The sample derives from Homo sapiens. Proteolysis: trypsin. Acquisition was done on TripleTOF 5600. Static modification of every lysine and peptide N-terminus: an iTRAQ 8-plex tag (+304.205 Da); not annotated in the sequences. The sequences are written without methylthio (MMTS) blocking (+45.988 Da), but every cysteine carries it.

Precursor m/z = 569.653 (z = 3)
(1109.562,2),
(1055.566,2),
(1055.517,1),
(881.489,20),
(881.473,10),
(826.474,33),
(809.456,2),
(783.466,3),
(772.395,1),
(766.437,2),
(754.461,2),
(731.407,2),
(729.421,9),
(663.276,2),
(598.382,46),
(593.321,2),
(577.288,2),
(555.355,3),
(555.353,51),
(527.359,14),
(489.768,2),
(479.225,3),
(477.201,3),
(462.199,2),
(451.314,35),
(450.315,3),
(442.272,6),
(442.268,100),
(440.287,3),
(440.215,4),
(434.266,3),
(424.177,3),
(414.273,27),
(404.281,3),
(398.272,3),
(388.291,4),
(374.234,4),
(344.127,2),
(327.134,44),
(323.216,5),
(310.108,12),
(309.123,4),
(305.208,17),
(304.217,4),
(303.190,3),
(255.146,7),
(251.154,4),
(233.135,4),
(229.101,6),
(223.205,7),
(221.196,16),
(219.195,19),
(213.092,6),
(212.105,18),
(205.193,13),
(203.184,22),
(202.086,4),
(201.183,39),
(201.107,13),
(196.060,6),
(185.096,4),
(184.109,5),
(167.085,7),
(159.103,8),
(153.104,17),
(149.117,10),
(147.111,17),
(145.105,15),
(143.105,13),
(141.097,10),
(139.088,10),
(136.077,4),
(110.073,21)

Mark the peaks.
- 451.314: y1+
- 598.382: y2+
- 729.421: y3+
- 826.474: y4+
- 442.272: b1+
- 555.355: b2+
- 766.437: b4+
- 881.473: b5+
- 489.768: b6++
- 1109.562: b7+
- 809.456: y4-NH3+
- 414.273: a1+
- 527.359: a2+
- 344.127: internal-DPM
- 424.177: internal-PNDP
- 305.208: intact tag

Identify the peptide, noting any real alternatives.
HLPNDPMFK
Certainty: 99%

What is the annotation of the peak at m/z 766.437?
For m/z 766.437, the assignment is b4+: the first 4 residues (HLPN), charge 1+.

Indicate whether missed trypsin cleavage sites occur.
None were missed.

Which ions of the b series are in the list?
b1, b2, b4, b5, b6 and b7.